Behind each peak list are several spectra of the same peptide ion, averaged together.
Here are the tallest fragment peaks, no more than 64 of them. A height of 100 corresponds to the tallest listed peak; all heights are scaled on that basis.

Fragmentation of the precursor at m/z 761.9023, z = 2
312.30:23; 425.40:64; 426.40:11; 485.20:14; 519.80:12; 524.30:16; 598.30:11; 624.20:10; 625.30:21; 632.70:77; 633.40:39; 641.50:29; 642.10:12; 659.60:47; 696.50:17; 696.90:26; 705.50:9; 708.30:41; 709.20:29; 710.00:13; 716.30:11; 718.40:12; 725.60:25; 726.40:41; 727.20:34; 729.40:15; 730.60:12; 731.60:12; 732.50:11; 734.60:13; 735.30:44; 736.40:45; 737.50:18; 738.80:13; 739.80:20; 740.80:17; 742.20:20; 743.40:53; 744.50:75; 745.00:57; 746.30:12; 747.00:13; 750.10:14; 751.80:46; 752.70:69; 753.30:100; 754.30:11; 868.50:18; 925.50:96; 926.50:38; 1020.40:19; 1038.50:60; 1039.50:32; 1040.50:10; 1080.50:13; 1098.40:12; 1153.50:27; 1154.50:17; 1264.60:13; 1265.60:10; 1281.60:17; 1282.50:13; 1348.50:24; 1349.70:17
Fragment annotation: 312.30 is y2 | 425.40 is y3 | 426.40 is y3 M+1 | 485.20 is b4 | 519.80 is y9(2+) | 524.30 is y4 | 598.30 is b5 | 625.30 is y5 | 641.50 is y11(2+) | 705.50 is y12(2+) | 752.70 is precursor-H2O(2+) | 868.50 is y7 | 925.50 is y8 | 926.50 is y8 M+1 | 1020.40 is y9-H2O | 1038.50 is y9 | 1039.50 is y9 M+1 | 1080.50 is b10-H2O | 1098.40 is b10 | 1153.50 is y10 | 1154.50 is y10 M+1 | 1264.60 is y11-NH3 | 1265.60 is y11-NH3 M+1 | 1281.60 is y11 | 1282.50 is y11 M+1 | 1348.50 is b12 | 1349.70 is b12 M+1
Candidate peptides:
1. LQQDLGDQTVLHR: 99%
Calculated monoisotopic mass: 1521.7900 Da
Explained intensity: 40%

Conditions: The sample was taken from Rattus norvegicus. Peptide fragmentation: CID. Expect fragment mass errors of up to 0.5 m/z.